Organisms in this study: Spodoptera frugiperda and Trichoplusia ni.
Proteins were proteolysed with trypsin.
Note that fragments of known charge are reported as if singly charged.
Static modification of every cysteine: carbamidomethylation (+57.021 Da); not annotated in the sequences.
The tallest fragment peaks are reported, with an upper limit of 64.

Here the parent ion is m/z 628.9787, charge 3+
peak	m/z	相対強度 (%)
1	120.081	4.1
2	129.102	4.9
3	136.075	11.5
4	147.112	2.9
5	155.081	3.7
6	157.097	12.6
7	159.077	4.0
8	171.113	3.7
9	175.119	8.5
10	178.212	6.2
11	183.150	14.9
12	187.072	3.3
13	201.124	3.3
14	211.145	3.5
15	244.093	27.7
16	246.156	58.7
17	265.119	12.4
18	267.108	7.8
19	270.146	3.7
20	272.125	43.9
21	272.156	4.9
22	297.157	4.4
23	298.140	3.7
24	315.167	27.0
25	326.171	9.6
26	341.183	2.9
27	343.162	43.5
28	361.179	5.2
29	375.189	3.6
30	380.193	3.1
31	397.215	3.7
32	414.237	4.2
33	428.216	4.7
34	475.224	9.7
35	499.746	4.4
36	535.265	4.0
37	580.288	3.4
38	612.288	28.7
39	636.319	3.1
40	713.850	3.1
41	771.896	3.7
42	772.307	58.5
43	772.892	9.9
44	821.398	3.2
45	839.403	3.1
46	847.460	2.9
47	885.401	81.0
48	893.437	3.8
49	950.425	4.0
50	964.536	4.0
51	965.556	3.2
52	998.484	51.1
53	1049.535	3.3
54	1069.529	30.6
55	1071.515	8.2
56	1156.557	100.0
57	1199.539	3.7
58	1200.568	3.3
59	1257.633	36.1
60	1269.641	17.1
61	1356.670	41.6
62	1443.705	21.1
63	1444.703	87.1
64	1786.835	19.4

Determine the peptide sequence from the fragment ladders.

The 3+ precursor at m/z 628.9787 corresponds to a neutral mass of 1883.914 Da.

y series, reading in from the C-terminus, initial value water plus a proton (19.018):
y1 175.119: +156.101 = R
y2 246.156: +71.037 = A
y3 361.179: +115.023 = D
y4 475.224: +114.045 = N
y5 612.288: +137.064 = H
y7 885.401: +273.113 = maybe C(+57.02) + L/I, or S + W; order not shown
y8 998.484: +113.083 = L/I
y9 1069.529: +71.045 = A
y10 1156.557: +87.028 = S
y11 1269.641: +113.084 = L/I
y12 1356.670: +87.029 = S
y13 1443.705: +87.035 = S
Final y -> MH+: 441.22 = a gap, not read here

The b ladder begins at 1.007 (a proton) and is read from the N-terminus:
b? 157.097: +156.090 = maybe R, or G + V; order not shown
b? 272.125: +115.028 = D
b? 343.162: +71.037 = A

Joining the ladders at b 343.162 and y 1443.705: 99.06 = V

Partial sequence: (156.090 Da)DAVSSLSAL(273.113 Da)HNDAR. L is written for L/I.

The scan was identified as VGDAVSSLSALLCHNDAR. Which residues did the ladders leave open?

156.090 Da is VG, whose residues add up to 156.090.
273.113 Da is LC(+57.02), whose residues add up to 273.115.
Calculated mass 1883.916 Da; observed 1883.914 Da.

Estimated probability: 99%
Peaks accounted for:
a2: 129.102
b2: 157.097
SA internal: 159.077
AV internal: 171.113
y1: 175.119
DA internal: 187.072
SL internal: 201.124
GDA internal: 244.093
y2: 246.156
b3: 272.125
a4: 315.167
b4: 343.162
y3: 361.179
SSLS internal: 375.189
y4: 475.224
y8^2: 499.746
y9^2: 535.265
y5: 612.288
y14^2: 771.896
y7: 885.401
y17^2: 893.437
y8: 998.484
y9: 1069.529
y10: 1156.557
y11: 1269.641
y12: 1356.670
y13: 1443.705